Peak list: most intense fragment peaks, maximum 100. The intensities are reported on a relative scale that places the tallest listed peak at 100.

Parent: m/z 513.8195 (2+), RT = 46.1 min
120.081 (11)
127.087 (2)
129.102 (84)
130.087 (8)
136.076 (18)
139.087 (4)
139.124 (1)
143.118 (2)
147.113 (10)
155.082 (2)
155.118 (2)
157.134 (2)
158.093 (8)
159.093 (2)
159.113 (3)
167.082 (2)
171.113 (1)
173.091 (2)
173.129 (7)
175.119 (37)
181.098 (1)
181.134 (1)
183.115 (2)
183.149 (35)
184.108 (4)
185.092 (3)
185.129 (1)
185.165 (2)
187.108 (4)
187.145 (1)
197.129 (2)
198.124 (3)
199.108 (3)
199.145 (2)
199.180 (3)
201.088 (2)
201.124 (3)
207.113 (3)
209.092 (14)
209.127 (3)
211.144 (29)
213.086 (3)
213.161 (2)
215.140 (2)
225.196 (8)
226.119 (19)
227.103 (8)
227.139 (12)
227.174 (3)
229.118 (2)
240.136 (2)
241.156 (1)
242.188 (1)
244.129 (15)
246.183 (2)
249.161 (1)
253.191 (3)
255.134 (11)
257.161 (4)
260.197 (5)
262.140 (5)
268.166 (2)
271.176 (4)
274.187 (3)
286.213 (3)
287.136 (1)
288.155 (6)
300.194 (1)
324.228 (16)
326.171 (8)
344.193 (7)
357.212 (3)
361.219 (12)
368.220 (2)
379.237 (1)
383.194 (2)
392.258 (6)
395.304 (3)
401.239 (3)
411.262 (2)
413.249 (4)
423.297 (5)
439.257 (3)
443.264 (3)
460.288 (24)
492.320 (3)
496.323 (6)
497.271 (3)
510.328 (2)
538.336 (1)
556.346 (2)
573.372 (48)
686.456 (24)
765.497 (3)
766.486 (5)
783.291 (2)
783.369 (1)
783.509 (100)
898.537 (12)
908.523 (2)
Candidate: KDPLLVSVR
Reliability: 99%
Molecular formula: C46H83N13O13
Calculated mass: 1025.6233 Da
Explained intensity: 60%
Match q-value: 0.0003
Source protein: Pyruvate, phosphate dikinase (ppdK, Q73MK7)
Protein positions: 90-98
Taxon: Treponema denticola
Identified fragments: 175.119 (y1), 274.187 (y2), 361.219 (y3), 460.288 (y4), 573.372 (y5), 686.456 (y6), 783.509 (y7), 392.258 (y7++), 898.537 (y8), 244.129 (b2), 158.093 (y1-NH3), 257.161 (y2-NH3), 344.193 (y3-NH3), 443.264 (y4-NH3), 556.346 (y5-NH3), 765.497 (y7-H2O), 766.486 (y7-NH3), 226.119 (b2-H2O), 227.103 (b2-NH3), 368.220 (b7-H2O++), 159.113 (int(VS-CO)), 183.149 (int(PL-CO)), 185.092 (int(DP-CO)), 185.165 (int(LV-CO)), 187.108 (int(VS)), 199.180 (int(LL-CO)), 211.144 (int(PL)), 213.086 (int(DP)), 213.161 (int(LV)), 227.174 (int(LL)), 300.194 (int(LVS)), 324.228 (int(PLL)), 326.171 (int(DPL)), 423.297 (int(PLLV)), 439.257 (int(DPLL)), 510.328 (int(PLLVS))

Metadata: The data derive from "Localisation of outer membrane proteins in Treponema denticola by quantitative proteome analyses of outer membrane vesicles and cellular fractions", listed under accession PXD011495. The sample comes from Treponema denticola ATCC 35405. Sample conditions: strain: ATCC 35405. The protease used was trypsin. How were the spectra acquired? On Q Exactive, using HCD.